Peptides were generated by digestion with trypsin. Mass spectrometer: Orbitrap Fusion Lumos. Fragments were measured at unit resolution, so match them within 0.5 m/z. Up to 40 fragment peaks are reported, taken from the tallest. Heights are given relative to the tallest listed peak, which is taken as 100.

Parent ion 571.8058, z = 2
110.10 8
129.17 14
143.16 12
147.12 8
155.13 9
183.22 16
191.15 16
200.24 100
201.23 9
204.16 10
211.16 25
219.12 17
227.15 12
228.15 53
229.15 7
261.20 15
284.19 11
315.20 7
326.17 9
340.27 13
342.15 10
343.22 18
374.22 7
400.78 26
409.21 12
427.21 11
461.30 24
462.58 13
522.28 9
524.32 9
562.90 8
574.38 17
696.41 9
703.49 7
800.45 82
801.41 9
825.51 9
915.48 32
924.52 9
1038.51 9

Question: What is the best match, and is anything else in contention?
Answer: NLDPEISINK
Probability correct: 0.99

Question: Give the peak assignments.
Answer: 147.12 [y1]; 261.20 [y2]; 374.22 [y3]; 461.30 [y4]; 574.38 [y5]; 703.49 [y6]; 800.45 [y7]; 400.78 [y7^2]; 915.48 [y8]; 228.15 [b2]; 343.22 [b3]; 129.17 [y1-18]; 211.16 [b2-17]; 326.17 [b3-17]; 200.24 [a2]; 315.20 [a3]; 562.90 [precursor-18^2]; 801.41 [y7 iso1]

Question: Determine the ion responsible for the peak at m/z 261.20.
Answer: m/z 261.20 is labelled y2, which refers to the last 2 residues (NK), charge 1+.

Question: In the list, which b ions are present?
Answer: b2 and b3.

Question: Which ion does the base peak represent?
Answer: m/z: 200.24 | Ion: a2 | Description: the first 2 residues (NL), charge 1+, minus CO

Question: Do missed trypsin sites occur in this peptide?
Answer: Missed cleavages: none.